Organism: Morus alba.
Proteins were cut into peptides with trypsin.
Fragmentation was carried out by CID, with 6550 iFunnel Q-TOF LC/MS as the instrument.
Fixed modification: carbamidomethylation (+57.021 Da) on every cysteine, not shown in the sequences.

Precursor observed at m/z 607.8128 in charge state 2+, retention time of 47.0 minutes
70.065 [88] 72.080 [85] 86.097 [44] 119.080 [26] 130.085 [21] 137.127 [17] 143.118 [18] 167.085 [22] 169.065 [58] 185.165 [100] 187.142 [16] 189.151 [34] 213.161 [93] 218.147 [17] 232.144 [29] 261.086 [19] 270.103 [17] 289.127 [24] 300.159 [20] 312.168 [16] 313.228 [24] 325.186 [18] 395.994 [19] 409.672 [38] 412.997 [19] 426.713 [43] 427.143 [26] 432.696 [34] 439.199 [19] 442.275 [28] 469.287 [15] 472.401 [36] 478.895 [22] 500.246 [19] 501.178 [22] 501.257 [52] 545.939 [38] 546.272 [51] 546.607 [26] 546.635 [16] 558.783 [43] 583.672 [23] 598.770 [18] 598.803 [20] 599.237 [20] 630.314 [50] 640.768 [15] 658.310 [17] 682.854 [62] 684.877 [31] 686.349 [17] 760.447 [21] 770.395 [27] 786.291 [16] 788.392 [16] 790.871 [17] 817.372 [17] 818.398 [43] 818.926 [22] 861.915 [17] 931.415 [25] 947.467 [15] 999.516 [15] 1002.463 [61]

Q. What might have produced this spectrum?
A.
  VLANMEDPIGR, 0.99

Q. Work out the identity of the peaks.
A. 70.065 imm P, 72.080 imm V, 86.097 imm L/I, 185.165 a(2), 213.161 b(2), 232.144 y(2), 442.275 y(4), 598.803 precursor-H2O 2+, 658.310 b(6), 686.349 y(6), 817.372 y(7), 931.415 y(8), 1002.463 y(9)